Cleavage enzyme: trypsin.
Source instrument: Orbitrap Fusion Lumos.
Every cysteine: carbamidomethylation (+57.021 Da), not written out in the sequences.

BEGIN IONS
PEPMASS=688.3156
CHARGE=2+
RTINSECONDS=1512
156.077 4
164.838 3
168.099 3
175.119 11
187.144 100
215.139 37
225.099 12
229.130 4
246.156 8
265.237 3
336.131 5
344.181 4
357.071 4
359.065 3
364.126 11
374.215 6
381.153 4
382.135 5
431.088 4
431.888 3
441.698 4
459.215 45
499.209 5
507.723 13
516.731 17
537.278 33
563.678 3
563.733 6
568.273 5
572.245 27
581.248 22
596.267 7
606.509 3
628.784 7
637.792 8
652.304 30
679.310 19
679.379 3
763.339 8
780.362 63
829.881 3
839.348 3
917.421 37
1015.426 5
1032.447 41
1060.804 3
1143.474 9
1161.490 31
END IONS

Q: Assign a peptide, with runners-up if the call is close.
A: TLEN(+0.98)HQDYQAR
Conf.: 99%

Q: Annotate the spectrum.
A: 175.119 -> y1 | 246.156 -> y2 | 374.215 -> y3 | 537.278 -> y4 | 652.304 -> y5 | 780.362 -> y6 | 917.421 -> y7 | 1032.447 -> y8 | 516.731 -> y8++ | 1161.490 -> y9 | 581.248 -> y9++ | 637.792 -> y10++ | 215.139 -> b2 | 344.181 -> b3 | 596.267 -> b5 | 839.348 -> b7 | 229.130 -> y2-NH3 | 763.339 -> y6-NH3 | 1015.426 -> y8-NH3 | 507.723 -> y8-H2O++ | 1143.474 -> y9-H2O | 572.245 -> y9-H2O++ | 628.784 -> y10-H2O++ | 187.144 -> a2 | 568.273 -> a5 | 679.310 -> precursor-H2O++ | 364.126 -> EN(+0.98)H-H2O internal | 381.153 -> N(+0.98)HQ internal | 382.135 -> EN(+0.98)H internal

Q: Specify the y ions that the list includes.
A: y1, y2, y3, y4, y5, y6, y7, y8, y9 and y10.

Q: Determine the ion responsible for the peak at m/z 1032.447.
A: That's y8 at m/z 1032.447, in other words the last 8 residues (NHQDYQAR), charge 1+.

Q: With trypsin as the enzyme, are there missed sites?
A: No, none.